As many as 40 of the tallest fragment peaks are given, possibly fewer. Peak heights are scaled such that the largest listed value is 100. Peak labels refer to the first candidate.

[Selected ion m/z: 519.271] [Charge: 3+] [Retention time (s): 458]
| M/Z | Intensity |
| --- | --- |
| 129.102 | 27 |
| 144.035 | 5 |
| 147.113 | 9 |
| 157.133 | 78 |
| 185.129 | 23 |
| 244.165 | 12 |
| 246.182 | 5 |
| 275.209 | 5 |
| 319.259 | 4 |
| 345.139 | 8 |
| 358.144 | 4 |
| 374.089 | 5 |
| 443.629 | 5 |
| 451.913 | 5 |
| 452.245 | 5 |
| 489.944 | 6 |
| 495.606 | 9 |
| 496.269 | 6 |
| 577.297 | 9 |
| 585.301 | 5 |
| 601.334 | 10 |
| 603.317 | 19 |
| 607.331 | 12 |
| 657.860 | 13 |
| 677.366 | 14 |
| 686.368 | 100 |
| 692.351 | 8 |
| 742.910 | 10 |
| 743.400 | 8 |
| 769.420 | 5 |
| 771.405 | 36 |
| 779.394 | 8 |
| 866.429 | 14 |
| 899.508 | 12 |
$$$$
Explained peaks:
147.113  y1
275.209  y2
692.351  y6
779.394  y7
866.429  y8
577.297  b5
129.102  y1-H2O
Likeliest peptide: KSDVFLSSSTNDKK
Certainty: 0.90
PTMs: none | Elemental formula: C66H110N18O25 | Monoisotopic mass: 1554.7890 Da | Intensity explained: 16% | From protein: MurR/RpiR family transcriptional regulator (CPZ25_013505, A0A4P9CBS1) | Protein positions: 221-234 | Precursor neutral mass: 1554.791 Da | Stretches of unproven order: K1-F5, S9-D12

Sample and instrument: Organism: Eubacterium maltosivorans. Sample details: material: cells; medium: basal medium with 2.5 g/L peptone and 2.5 g/L yeast extract; treatment: carnitine; dose: 20 mM; time: late exponential phase. The peptides result from digestion with trypsin. The measurements used Orbitrap Exploris 480 as the mass spectrometer and HCD for fragmentation.